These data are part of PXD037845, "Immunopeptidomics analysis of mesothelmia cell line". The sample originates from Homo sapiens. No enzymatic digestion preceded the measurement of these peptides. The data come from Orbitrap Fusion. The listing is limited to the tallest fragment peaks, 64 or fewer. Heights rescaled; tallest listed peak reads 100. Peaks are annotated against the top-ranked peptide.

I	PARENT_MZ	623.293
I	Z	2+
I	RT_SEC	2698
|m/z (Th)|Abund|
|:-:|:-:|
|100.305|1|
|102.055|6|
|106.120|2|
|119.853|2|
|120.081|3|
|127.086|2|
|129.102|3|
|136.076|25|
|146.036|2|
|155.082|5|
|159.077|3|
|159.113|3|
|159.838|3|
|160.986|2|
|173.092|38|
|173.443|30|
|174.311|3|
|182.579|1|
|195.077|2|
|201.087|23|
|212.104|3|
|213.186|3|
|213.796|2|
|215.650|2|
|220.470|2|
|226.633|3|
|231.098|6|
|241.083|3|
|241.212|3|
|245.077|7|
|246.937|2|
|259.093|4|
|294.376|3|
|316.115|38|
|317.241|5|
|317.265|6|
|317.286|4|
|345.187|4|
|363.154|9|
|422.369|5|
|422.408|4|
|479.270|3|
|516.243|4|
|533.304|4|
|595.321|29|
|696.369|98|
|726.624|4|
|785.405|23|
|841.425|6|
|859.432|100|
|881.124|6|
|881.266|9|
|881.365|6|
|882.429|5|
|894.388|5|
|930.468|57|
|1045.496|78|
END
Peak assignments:
y(7)+: 859.432
y(6)+: 696.369
y(9)+: 1045.496
y(8)+: 930.468
b(3)+: 316.115
a(2)+: 173.092
y(5)+: 595.321
imm(Y): 136.076
b(2)+: 201.087
internal ED: 245.077
imm(E): 102.055
y(7)-H2O+: 841.425
b(8)+: 894.388
internal TSR: 345.187
Interpretation: AEDAYTSRLGY
Certainty: 0.99
Intensity explained: 72% | Species: Homo sapiens | Neutral mass: 1244.571 Da